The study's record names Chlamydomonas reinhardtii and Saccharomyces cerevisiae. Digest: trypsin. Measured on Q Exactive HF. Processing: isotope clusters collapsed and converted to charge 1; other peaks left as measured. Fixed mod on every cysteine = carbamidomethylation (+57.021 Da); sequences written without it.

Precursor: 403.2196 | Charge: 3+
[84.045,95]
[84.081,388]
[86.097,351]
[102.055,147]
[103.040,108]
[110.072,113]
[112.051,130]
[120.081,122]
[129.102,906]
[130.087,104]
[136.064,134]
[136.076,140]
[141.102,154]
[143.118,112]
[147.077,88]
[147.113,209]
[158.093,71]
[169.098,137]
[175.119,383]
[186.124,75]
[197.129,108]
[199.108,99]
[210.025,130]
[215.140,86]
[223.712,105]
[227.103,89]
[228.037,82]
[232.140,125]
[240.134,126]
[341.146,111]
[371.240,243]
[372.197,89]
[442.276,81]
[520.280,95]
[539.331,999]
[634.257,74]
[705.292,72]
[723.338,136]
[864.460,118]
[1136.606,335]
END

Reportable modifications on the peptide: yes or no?
No, nothing to report.

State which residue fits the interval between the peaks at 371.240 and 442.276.
The gap is 71.036, which matches alanine (A), residue mass 71.037.

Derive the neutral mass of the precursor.
That works out to 1206.637 Da: (m/z − 1.00728) × 3.

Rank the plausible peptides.
APENEKPAPVR
ID confidence: confident

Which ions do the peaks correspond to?
539.331 (y(5)+); 84.081 (K-NH3 immonium); 175.119 (y(1)+); 1136.606 (y(10)+); 371.240 (y(3)+); 141.102 (a(2)+); 102.055 (E immonium); 169.098 (b(2)+); 341.146 (internal-PEN); 520.280 (y(9)++); 84.045 (E-H2O immonium); 442.276 (y(4)+); 186.124 (y(3)++); 158.093 (y(1)-NH3+)

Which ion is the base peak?
Ion: y(5)+. m/z: 539.331. Corresponds to the last 5 residues (PAPVR), charge 1+.